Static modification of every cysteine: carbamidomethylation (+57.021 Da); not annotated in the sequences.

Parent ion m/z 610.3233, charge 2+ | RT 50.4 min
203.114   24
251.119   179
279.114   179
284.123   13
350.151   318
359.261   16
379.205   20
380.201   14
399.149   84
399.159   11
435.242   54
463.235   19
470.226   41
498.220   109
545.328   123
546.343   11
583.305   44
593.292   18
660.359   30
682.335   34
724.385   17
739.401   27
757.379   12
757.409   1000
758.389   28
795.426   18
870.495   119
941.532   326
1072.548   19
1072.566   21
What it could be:
  FMAIPDADVLK - almost certain, 99%
PTMs: none | Elemental formula: C56H90N12O16S | Precursor error: +0.2 ppm | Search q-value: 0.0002 | Species: Candidatus Lokiarchaeum | Observed mass: 1218.632 Da
Ions assigned:
y7: 757.41
y9: 941.53
b3: 350.15
a2: 251.12
b2: 279.11
y5: 545.33
y8: 870.50
PDADV internal: 498.22
PDAD internal: 399.15
a4: 435.24
y6: 660.36
y7-H2O: 739.40
y10: 1072.57
y7++: 379.21
b4: 463.24
y3: 359.26
PDA internal: 284.12

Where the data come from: Taxon: Candidatus Lokiarchaeum ossiferum. Conditions of this sample: material: formaldehyde-crosslinked cell lysate; treatment: IgG beads (control); extract: immunoprecipitation, on-bead digest. enzyme=trypsin. Spectra from timsTOF HT.